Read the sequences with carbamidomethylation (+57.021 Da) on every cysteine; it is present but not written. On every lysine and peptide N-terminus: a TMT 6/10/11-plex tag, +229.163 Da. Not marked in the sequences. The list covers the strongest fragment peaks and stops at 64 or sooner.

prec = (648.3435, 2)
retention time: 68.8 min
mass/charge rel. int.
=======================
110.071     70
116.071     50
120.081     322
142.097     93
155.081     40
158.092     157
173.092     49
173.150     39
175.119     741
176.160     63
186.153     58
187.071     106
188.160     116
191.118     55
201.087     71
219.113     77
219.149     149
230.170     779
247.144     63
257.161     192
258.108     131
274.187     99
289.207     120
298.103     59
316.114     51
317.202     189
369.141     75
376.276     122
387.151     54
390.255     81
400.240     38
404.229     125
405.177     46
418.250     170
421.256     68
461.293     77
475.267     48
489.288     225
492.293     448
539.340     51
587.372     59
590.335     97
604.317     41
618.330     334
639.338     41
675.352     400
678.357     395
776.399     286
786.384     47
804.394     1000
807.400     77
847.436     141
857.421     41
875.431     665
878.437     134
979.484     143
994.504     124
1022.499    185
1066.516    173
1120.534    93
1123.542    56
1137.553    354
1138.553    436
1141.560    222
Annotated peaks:
- y(1) +R, 175.119
- y(2) +V, 274.187
- y(3) +F, 421.256
- y(4) +A, 492.293
- y(6) +GE, 678.357
- y(7) +E, 807.400
- y(8) +A, 878.437
- y(9) +T, 979.484
- b(1) +S, 317.202
- b(2) +T, 418.250
- b(3) +A, 489.288
- b(4) +E, 618.330
- b(5) +G, 675.352
- b(6) +E, 804.394
- b(7) +A, 875.431
- b(8) +F, 1022.499
- y(1)-NH3, 158.092
- y(2)-NH3, 257.161
- y(3)-NH3, 404.229
- y(4)-NH3, 475.267
- b(2)-H2O, 400.240
- b(6)-H2O, 786.384
- b(7)-H2O, 857.421
- a(1), 289.207
- a(2), 390.255
- a(3), 461.293
- a(4), 590.335
- a(6), 776.399
- a(7), 847.436
- a(8), 994.504
- prec-H2O^2, 639.338
- int TA-H2O, 155.081
- int TA, 173.092
- int EG, 187.071
- int AF-CO, 191.118
- int AE, 201.087
- int AF, 219.113
- int FV-CO, 219.149
- int FV, 247.144
- int AEG, 258.108
- int EGE-H2O, 298.103
- int EGE, 316.114
- int AEGE, 387.151
- int GEAF, 405.177
- immonium F, 120.081
- whole tag, 230.170
Putative peptide: STAEGEAFVR
Conf.: confident
Modified residues: only the fixed ones
Precursor error: +0.3 ppm
Matched intensity: 80%
Bonds covered: 9 of 9
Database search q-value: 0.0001

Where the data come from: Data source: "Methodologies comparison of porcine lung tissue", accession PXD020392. Species of origin: Sus scrofa domesticus. Sample details: material: lung tissue; tmt mix: control and hydrogen sulfide inhalation lung samples; fraction: fraction 4. Protease used: trypsin. For these measurements the instrument was Orbitrap Fusion Lumos and fragmentation was done by HCD.